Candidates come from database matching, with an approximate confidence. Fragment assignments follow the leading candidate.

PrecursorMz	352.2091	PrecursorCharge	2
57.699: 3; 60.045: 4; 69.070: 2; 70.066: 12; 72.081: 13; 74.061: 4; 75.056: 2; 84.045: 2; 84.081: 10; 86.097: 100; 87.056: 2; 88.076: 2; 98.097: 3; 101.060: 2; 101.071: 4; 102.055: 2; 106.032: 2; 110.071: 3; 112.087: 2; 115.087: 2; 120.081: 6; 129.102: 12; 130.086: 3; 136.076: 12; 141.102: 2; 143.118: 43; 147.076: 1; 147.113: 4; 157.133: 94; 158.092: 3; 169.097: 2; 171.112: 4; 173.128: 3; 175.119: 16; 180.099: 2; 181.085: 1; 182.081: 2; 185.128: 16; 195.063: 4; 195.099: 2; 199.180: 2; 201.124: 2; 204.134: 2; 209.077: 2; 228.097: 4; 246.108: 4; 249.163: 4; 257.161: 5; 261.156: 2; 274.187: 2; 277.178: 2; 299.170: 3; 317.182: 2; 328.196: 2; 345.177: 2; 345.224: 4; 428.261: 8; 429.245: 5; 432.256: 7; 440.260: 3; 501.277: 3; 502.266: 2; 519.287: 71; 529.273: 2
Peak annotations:
y1 175.119
y2 274.187
y3 345.224
y4 432.256
y5 519.287
b2 185.128
y1-17 158.092
y2-17 257.161
y3-17 328.196
y5-18 501.277
y5-17 502.266
a2 157.133
int. AV-28 143.118
int. AV 171.112
int. IS-28 173.128
int. IS 201.124
int. SSA-18 228.097
int. SSA 246.108
int. SSAV 345.177
imm(S) 60.045
imm(V) 72.081
imm(L/I) 86.097
imm(R-17) 112.087
Assignment: AISSAVR
P(correct): 99%
Mods: none
Theoretical neutral mass: 702.4024 Da
Precursor error: +1.7 ppm
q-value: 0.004
Precursor neutral mass: 702.404 Da

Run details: Digest: trypsin. Precursor fragmentation: HCD.